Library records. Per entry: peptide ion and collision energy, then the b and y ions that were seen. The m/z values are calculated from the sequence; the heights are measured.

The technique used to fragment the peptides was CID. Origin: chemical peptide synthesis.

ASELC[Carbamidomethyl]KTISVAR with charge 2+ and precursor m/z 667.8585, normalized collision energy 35
	246.156 (6) = y2
	288.119 (27) = b3
	345.168 (7) = b6^2
	345.224 (7) = y3
	387.745 (3) = y7^2
	401.203 (14) = b4
	432.257 (35) = y4
	452.234 (4) = b8^2
	467.761 (19) = y8^2
	495.750 (3) = b9^2
	524.303 (21) = y9^2
	545.284 (34) = b10^2
	545.341 (34) = y5
	561.234 (11) = b5
	588.824 (29) = y10^2
	632.340 (45) = y11^2
	646.388 (100) = y6
	689.329 (5) = b6
	774.483 (58) = y7
	790.376 (8) = b7
	903.460 (11) = b8
	934.514 (63) = y8
	990.492 (2) = b9
	1047.598 (22) = y9
	1089.561 (5) = b10
	1160.598 (4) = b11
	1176.641 (2) = y10

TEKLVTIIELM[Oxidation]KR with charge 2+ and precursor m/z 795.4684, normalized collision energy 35
	231.098 (1) = b2
	303.214 (3) = y2
	359.193 (8) = b3
	393.242 (1) = b7^2
	403.234 (2) = y6^2
	450.249 (7) = y3
	472.277 (34) = b4
	510.300 (2) = y8^2
	514.305 (1) = b9^2
	559.834 (2) = y9^2
	563.333 (21) = y4
	570.847 (1) = b10^2
	571.345 (42) = b5
	616.376 (8) = y10^2
	672.393 (17) = b6
	680.423 (34) = y11^2
	692.376 (32) = y5
	708.413 (2) = b12^2
	744.945 (4) = y12^2
	785.477 (15) = b7
	805.460 (47) = y6
	898.561 (12) = b8
	918.544 (33) = y7
	1019.592 (100) = y8
	1027.603 (10) = b9
	1118.660 (55) = y9
	1140.688 (5) = b10
	1231.744 (24) = y10
	1287.723 (3) = b11
	1359.839 (2) = y11
	1415.818 (8) = b12

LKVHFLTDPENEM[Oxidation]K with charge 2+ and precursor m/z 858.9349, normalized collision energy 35
	242.186 (1) = b2
	294.148 (2) = y2
	341.255 (2) = b3
	423.191 (1) = y3
	477.774 (1) = b8^2
	478.314 (7) = b4
	490.205 (1) = y8^2
	526.300 (2) = b9^2
	537.234 (7) = y4
	625.382 (9) = b5
	647.843 (1) = b11^2
	666.276 (2) = y5
	688.811 (14) = y11^2
	712.364 (2) = b12^2
	738.345 (26) = y12^2
	738.466 (26) = b6
	763.329 (100) = y6
	785.882 (6) = b13^2
	802.393 (5) = y13^2
	839.514 (10) = b7
	878.356 (7) = y7
	954.541 (87) = b8
	979.404 (13) = y8
	1051.594 (1) = b9
	1092.488 (13) = y9
	1180.636 (7) = b10
	1239.556 (17) = y10
	1294.679 (2) = b11
	1376.615 (8) = y11
	1423.722 (4) = b12
	1475.683 (2) = y12
	1570.757 (1) = b13

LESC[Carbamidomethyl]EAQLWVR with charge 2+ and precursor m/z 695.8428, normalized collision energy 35
	243.134 (17) = b2
	274.187 (34) = y2
	330.166 (6) = b3
	351.208 (1) = y5^2
	386.727 (1) = y6^2
	451.248 (1) = y7^2
	460.267 (100) = y3
	490.197 (4) = b4
	531.263 (7) = y8^2
	573.351 (65) = y4
	574.779 (63) = y9^2
	619.239 (11) = b5
	639.301 (6) = y10^2
	690.276 (1) = b6
	701.409 (29) = y5
	772.446 (57) = y6
	818.335 (23) = b7
	901.489 (41) = y7
	931.419 (39) = b8
	1061.520 (22) = y8
	1117.498 (24) = b9
	1148.552 (78) = y9
	1216.567 (22) = b10
	1277.594 (2) = y10

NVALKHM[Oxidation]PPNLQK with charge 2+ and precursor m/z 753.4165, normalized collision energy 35
	214.119 (4) = b2
	275.171 (2) = y2
	285.156 (27) = b3
	332.200 (1) = b6^2
	388.255 (4) = y3
	398.240 (13) = b4
	422.223 (3) = y7^2
	454.245 (2) = b8^2
	526.335 (6) = b5
	554.800 (6) = y9^2
	599.351 (9) = y5
	611.342 (11) = y10^2
	616.334 (7) = b11^2
	646.861 (27) = y11^2
	663.394 (7) = b6
	680.364 (36) = b12^2
	696.395 (100) = y12^2
	696.404 (100) = y6
	810.429 (52) = b7
	843.439 (26) = y7
	907.482 (4) = b8
	980.498 (59) = y8
	1004.535 (3) = b9
	1108.593 (16) = y9
	1118.578 (9) = b10
	1221.677 (6) = y10
	1231.662 (8) = b11
	1292.714 (5) = y11
	1359.720 (6) = b12
	1391.783 (1) = y12

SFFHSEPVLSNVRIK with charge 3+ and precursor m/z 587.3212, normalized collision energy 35
	235.108 (13) = b2
	258.187 (2) = y4^2
	260.121 (3) = b4^2
	260.197 (3) = y2
	315.208 (4) = y5^2
	358.724 (16) = y6^2
	368.158 (3) = b6^2
	382.176 (9) = b3
	415.266 (29) = y7^2
	416.298 (32) = y3
	416.685 (32) = b7^2
	513.327 (46) = y9^2
	515.366 (19) = y4
	519.235 (16) = b4
	566.277 (31) = b10^2
	577.848 (84) = y10^2
	606.267 (5) = b5
	621.364 (76) = y11^2
	623.299 (6) = b11^2
	629.409 (26) = y5
	689.894 (75) = y12^2
	716.441 (74) = y6
	735.310 (22) = b6
	750.883 (11) = b13^2
	763.428 (100) = y13^2
	807.425 (19) = b14^2
	829.525 (37) = y7
	832.362 (14) = b7
	836.962 (2) = y14^2
	928.594 (2) = y8
	931.431 (42) = b8
	1025.647 (6) = y9
	1044.515 (8) = b9
	1131.547 (1) = b10
	1154.689 (1) = y10
	1241.721 (2) = y11
	1245.590 (1) = b11
	1344.658 (1) = b12

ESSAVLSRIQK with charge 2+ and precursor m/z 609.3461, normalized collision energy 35
	217.082 (2) = b2
	275.171 (6) = y2
	304.114 (1) = b3
	316.198 (1) = y5^2
	372.740 (3) = y6^2
	375.151 (7) = b4
	388.255 (8) = y3
	422.274 (8) = y7^2
	474.219 (10) = b5
	501.309 (32) = y9^2
	536.293 (4) = b10^2
	544.357 (38) = y4
	544.825 (38) = y10^2
	587.304 (6) = b6
	631.389 (56) = y5
	674.336 (1) = b7
	744.473 (100) = y6
	830.437 (15) = b8
	843.541 (34) = y7
	914.578 (8) = y8
	943.521 (33) = b9
	1001.610 (15) = y9
	1071.579 (37) = b10
	1088.642 (1) = y10

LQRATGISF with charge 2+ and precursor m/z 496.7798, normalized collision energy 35
	166.086 (18) = y1
	235.148 (5) = b4^2
	242.150 (3) = b2
	253.118 (68) = y2
	314.182 (1) = b6^2
	366.202 (2) = y3
	370.724 (6) = b7^2
	398.251 (4) = b3
	414.240 (37) = b8^2
	423.224 (7) = y4
	440.238 (2) = y8^2
	469.288 (8) = b4
	524.271 (2) = y5
	570.336 (11) = b5
	595.309 (3) = y6
	627.357 (5) = b6
	740.441 (100) = b7
	751.410 (12) = y7
	827.473 (20) = b8
	879.468 (1) = y8

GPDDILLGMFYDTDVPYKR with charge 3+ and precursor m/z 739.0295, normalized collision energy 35
	270.108 (3) = b3
	282.169 (1) = y4^2
	303.214 (1) = y2
	331.703 (3) = y5^2
	385.135 (9) = b4
	389.216 (2) = y6^2
	439.740 (4) = y7^2
	466.277 (1) = y3
	497.254 (3) = y8^2
	498.219 (20) = b5
	563.330 (24) = y4
	578.785 (9) = y9^2
	611.304 (13) = b6
	652.320 (25) = y10^2
	662.398 (14) = y5
	717.840 (25) = y11^2
	724.388 (37) = b7
	746.350 (21) = y12^2
	777.425 (6) = y6
	781.409 (6) = b8
	802.893 (100) = y13^2
	878.473 (9) = y7
	912.450 (5) = b9
	973.490 (22) = y16^2
	993.500 (9) = y8
	1020.985 (3) = b18^2
	1059.518 (3) = b10
	1079.530 (2) = y18^2
	1156.563 (3) = y9
	1222.581 (1) = b11
	1303.632 (2) = y10
	1337.608 (1) = b12
	1491.694 (1) = y12
	1553.683 (1) = b14
	1652.751 (1) = b15

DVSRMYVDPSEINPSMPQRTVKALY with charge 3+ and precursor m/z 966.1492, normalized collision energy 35
	295.142 (2) = b5^2
	295.165 (2) = y2
	297.186 (1) = y5^2
	302.135 (1) = b3
	366.202 (1) = y3
	426.208 (2) = b7^2
	458.236 (7) = b4
	494.297 (13) = y4
	532.247 (3) = b9^2
	538.317 (10) = y9^2
	575.763 (3) = b10^2
	589.276 (6) = b5
	593.366 (3) = y5
	603.837 (2) = y10^2
	640.285 (14) = b11^2
	647.353 (2) = y11^2
	694.413 (2) = y6
	695.879 (33) = y12^2
	696.827 (23) = b12^2
	752.340 (27) = b6
	753.848 (26) = b13^2
	802.375 (7) = b14^2
	845.891 (6) = b15^2
	850.515 (12) = y7
	851.408 (100) = b7
	873.964 (4) = y15^2
	911.411 (14) = b16^2
	917.480 (5) = y16^2
	966.435 (7) = b8
	978.573 (2) = y8
	1023.520 (6) = y18^2
	1023.967 (6) = b18^2
	1063.488 (3) = b9
	1073.054 (1) = y19^2
	1075.626 (78) = y9
	1102.017 (8) = b19^2
	1150.520 (10) = b10
	1152.541 (15) = b20^2
	1154.586 (4) = y20^2
	1202.075 (89) = b21^2
	1206.666 (10) = y10
	1220.106 (2) = y21^2
	1266.123 (35) = b22^2
	1279.562 (51) = b11
	1293.698 (17) = y11
	1301.641 (6) = b23^2
	1341.673 (1) = y23^2
	1358.183 (1) = b24^2
	1390.751 (47) = y12
	1392.646 (37) = b12
	1504.794 (15) = y13
	1506.689 (36) = b13
	1617.878 (1) = y14
	1690.774 (1) = b15
	1746.921 (1) = y15
	1821.815 (4) = b16
	1833.953 (1) = y16
	1918.867 (1) = b17
	1931.005 (1) = y17

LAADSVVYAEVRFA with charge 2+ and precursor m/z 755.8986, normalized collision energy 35
	237.123 (5) = y2
	256.166 (2) = b3
	371.193 (5) = b4
	393.224 (15) = y3
	428.222 (1) = y7^2
	458.225 (2) = b5
	492.293 (14) = y4
	527.290 (1) = y9^2
	557.293 (13) = b6
	621.336 (18) = y5
	637.841 (100) = b12^2
	656.361 (14) = b7
	663.838 (2) = y12^2
	692.373 (21) = y6
	699.357 (2) = y13^2
	711.375 (24) = b13^2
	819.425 (8) = b8
	855.436 (37) = y7
	890.462 (9) = b9
	954.504 (35) = y8
	1019.504 (11) = b10
	1053.573 (5) = y9
	1118.573 (10) = b11
	1140.605 (4) = y10
	1255.632 (2) = y11
	1274.674 (23) = b12
	1326.669 (3) = y12
	1397.706 (1) = y13

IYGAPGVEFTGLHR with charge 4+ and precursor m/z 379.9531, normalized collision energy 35
	156.593 (1) = y2^2
	175.119 (1) = y1
	195.115 (1) = y5^3
	213.135 (1) = y3^2
	241.645 (1) = y4^2
	244.138 (1) = y6^3
	277.155 (7) = b2
	287.152 (15) = y7^3
	292.169 (3) = y5^2
	312.178 (1) = y2
	320.175 (19) = y8^3
	334.176 (3) = b3
	339.182 (1) = y9^3
	365.703 (50) = y6^2
	395.212 (1) = y11^3
	405.213 (18) = b4
	414.219 (3) = y12^3
	425.262 (1) = y3
	430.225 (70) = y7^2
	468.574 (3) = y13^3
	479.759 (5) = y8^2
	482.283 (1) = y4
	502.266 (1) = b5
	508.270 (5) = y9^2
	556.796 (3) = y10^2
	559.287 (100) = b6
	583.331 (1) = y5
	620.825 (1) = y12^2
	658.356 (19) = b7
	730.399 (1) = y6
	787.398 (1) = b8

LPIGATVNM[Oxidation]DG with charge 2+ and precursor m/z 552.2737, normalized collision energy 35
	191.066 (7) = y2
	211.144 (4) = b2
	324.228 (15) = b3
	338.102 (10) = y3
	381.250 (2) = b4
	452.145 (100) = y4
	452.287 (100) = b5
	553.334 (1) = b6
	652.261 (79) = y6
	652.403 (79) = b7
	723.298 (1) = y7
	766.446 (14) = b8
	780.319 (18) = y8
	893.403 (2) = y9
	913.481 (27) = b9
	990.456 (1) = y10
	1028.508 (1) = b10

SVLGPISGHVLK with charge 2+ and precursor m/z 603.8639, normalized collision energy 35
	187.108 (4) = b2
	260.197 (3) = y2
	300.192 (4) = b3
	357.213 (5) = b4
	359.265 (2) = y3
	377.235 (1) = y7^2
	424.735 (1) = b9^2
	425.761 (20) = y8^2
	454.266 (29) = b5
	454.272 (29) = y9^2
	474.269 (1) = b10^2
	496.324 (2) = y4
	510.814 (100) = y10^2
	553.346 (10) = y5
	560.348 (4) = y11^2
	567.350 (3) = b6
	640.378 (12) = y6
	654.382 (2) = b7
	711.404 (1) = b8
	753.462 (2) = y7
	848.462 (2) = b9
	850.515 (30) = y8
	907.536 (32) = y9
	947.531 (5) = b10
	1020.620 (11) = y10
	1060.615 (5) = b11
	1119.688 (1) = y11